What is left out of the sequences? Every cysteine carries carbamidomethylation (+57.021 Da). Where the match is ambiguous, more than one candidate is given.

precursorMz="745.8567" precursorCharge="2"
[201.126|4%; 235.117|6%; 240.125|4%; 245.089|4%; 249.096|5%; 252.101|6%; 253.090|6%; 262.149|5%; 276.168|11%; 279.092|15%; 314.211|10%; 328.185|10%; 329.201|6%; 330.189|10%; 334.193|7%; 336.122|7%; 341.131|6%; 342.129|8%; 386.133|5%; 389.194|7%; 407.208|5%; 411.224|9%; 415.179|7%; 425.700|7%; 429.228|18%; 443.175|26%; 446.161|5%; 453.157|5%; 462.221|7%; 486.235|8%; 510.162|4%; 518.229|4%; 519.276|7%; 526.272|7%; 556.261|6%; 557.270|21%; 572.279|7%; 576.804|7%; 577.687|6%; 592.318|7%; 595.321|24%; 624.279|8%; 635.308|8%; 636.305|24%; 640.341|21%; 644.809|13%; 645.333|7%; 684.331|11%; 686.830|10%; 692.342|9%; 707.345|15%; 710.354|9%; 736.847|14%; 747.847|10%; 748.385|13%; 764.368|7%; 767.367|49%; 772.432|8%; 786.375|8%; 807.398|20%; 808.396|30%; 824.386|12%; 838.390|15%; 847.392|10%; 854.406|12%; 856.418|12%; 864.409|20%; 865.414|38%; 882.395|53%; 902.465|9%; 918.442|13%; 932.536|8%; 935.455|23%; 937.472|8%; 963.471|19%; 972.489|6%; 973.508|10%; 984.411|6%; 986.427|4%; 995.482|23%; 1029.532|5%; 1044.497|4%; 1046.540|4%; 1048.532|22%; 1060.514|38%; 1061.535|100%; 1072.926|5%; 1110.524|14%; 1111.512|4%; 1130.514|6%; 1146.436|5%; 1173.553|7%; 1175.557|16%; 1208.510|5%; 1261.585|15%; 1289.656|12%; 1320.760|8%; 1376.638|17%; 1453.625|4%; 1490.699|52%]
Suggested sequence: TPDELQTAVEEMK
How sure: fairly confident, 90%
Not ruled out: -
Modified residues: none
Mass error: +1.2 ppm
Matched intensity: 18%
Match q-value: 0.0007
Organism: Mus musculus
Measured neutral mass: 1489.699 Da
Residues the ladder does not order: T1-E4, T7-A8, V9-K13
Ions assigned: b7-H2O 767.367, b4 443.175, y8 935.455, y9 1048.532, y7 807.398, b8-H2O 838.390, p-H2O²⁺ 736.847, b8 856.418, b6 684.331, y12-NH3²⁺ 686.830, b9-H2O 937.472, y5 635.308, b5 556.261, y4-H2O 518.229

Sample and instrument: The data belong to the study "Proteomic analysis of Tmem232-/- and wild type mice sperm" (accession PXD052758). This sample is of Mus musculus origin. Experimental condition: material: sperm from caudal epididymis; time: 8 weeks old; multiplexed genotypes: Tmem232 knockout and wild type. Enzymatic digestion was performed using trypsin. Which instrument? timsTOF Pro. The peak lists were processed by MaxQuant, which moves fragments of known charge to their 1+ m/z.